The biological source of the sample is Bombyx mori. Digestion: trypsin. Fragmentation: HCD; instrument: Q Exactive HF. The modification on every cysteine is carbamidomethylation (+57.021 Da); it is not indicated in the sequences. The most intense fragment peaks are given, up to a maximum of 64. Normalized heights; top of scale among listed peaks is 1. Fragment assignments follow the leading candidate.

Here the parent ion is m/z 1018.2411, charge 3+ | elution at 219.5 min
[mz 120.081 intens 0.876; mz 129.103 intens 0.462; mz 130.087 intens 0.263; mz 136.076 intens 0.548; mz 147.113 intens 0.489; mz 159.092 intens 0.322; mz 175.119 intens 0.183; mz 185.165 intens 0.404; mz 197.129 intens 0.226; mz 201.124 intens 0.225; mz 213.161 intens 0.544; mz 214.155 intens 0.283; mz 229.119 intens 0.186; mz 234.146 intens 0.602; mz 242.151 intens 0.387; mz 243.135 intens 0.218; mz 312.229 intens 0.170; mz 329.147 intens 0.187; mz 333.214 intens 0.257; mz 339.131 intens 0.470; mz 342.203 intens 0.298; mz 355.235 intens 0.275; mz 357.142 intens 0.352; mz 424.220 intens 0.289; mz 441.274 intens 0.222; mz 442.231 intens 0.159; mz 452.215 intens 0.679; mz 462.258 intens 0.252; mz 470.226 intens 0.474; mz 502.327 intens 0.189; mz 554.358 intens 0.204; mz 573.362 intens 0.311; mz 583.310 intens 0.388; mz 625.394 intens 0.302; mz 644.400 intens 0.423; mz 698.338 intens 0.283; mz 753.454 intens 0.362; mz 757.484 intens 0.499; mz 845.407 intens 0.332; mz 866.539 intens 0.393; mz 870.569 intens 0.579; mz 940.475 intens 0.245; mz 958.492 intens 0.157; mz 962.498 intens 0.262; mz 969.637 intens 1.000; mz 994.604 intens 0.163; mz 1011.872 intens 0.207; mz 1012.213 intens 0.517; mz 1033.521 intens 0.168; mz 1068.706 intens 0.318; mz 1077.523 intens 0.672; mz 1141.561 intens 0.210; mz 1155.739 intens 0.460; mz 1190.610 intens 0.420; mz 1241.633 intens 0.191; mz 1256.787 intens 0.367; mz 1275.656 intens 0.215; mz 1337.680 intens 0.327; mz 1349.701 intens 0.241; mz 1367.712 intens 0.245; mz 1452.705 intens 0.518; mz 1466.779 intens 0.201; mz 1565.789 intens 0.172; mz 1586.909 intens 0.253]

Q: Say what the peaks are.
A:
m/z 147.113: y1
m/z 502.327: y4
m/z 573.362: y5
m/z 644.400: y6
m/z 757.484: y7
m/z 870.569: y8
m/z 969.637: y9
m/z 1068.706: y10
m/z 1155.739: y11
m/z 1256.787: y12
m/z 1586.909: y16
m/z 213.161: b2
m/z 312.229: b3
m/z 441.274: b4
m/z 554.358: b5
m/z 625.394: b6
m/z 753.454: b7
m/z 866.539: b8
m/z 994.604: b9
m/z 1367.712: b12
m/z 1466.779: b13
m/z 129.103: y1-H2O
m/z 130.087: y1-NH3
m/z 1349.701: b12-H2O
m/z 185.165: a2
m/z 201.124: VE-CO internal
m/z 214.155: QL-CO internal
m/z 229.119: VE internal
m/z 242.151: QL internal
m/z 243.135: EL internal
m/z 329.147: VGDG internal
m/z 342.203: LVE internal
m/z 442.231: ELAQ internal

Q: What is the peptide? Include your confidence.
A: VLVELAQLQDEEVGDGTTSVVIIAAELLK - 99%

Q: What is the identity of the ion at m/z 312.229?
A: For m/z 312.229, the assignment is b3: the first 3 residues (VLV), charge 1+.

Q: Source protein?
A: T-complex protein 1 subunit alpha (101742382, A0A8R2AFN9), residues 77 to 105.

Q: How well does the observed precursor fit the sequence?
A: Calculated m/z 1018.2270 implies an error of +13.9 ppm.

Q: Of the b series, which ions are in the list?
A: b2, b3, b4, b5, b6, b7, b8, b9, b12 and b13.